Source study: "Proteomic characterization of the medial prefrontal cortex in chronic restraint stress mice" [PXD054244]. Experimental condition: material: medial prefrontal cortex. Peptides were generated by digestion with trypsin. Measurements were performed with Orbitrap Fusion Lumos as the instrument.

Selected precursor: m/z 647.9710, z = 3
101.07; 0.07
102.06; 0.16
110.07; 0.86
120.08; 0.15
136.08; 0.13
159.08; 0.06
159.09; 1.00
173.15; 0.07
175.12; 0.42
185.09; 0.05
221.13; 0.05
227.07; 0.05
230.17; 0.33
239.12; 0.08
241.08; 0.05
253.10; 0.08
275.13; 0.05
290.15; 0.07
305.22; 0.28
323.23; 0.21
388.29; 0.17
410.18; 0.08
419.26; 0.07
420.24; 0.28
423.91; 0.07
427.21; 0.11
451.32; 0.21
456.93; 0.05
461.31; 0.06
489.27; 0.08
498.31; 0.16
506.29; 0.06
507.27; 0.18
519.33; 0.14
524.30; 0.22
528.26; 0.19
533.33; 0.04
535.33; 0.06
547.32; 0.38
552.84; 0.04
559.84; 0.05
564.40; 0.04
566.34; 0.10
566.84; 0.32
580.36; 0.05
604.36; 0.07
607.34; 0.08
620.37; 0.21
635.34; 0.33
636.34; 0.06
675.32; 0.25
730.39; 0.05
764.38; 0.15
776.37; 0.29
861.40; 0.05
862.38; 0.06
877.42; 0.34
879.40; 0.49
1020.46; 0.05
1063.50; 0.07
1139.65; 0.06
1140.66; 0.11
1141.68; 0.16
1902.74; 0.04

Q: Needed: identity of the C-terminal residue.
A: R, that is, arginine.

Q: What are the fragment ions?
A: 101.07 is imm. Q | 102.06 is imm. E | 110.07 is imm. H | 120.08 is imm. F | 159.09 is imm. W | 175.12 is y1 | 239.12 is int. TH | 253.10 is int. HD | 290.15 is y2 | 305.22 is cleaved tag | 410.18 is y3-17 | 420.24 is b1 | 427.21 is y3 | 489.27 is b2-18 | 507.27 is b2 | 528.26 is y4 | 607.34 is a3 | 635.34 is b3 | 675.32 is y5 | 764.38 is b4 | 776.37 is y6 | 861.40 is b5-18 | 862.38 is b5-17 | 877.42 is y7 | 879.40 is b5 | 1063.50 is y8

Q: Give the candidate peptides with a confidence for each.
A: [TMTpro]-DSQEDWTTFTHDR
Confidence: high

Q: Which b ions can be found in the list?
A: b1, b2, b3, b4 and b5.

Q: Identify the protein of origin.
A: Phosphatidylinositol 3,4,5-trisphosphate 5-phosphatase 2 (Inppl1, Q6P549), residues 352 to 364.

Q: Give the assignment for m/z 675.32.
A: The ion y5 accounts for m/z 675.32: the last 5 residues (FTHDR), charge 1+.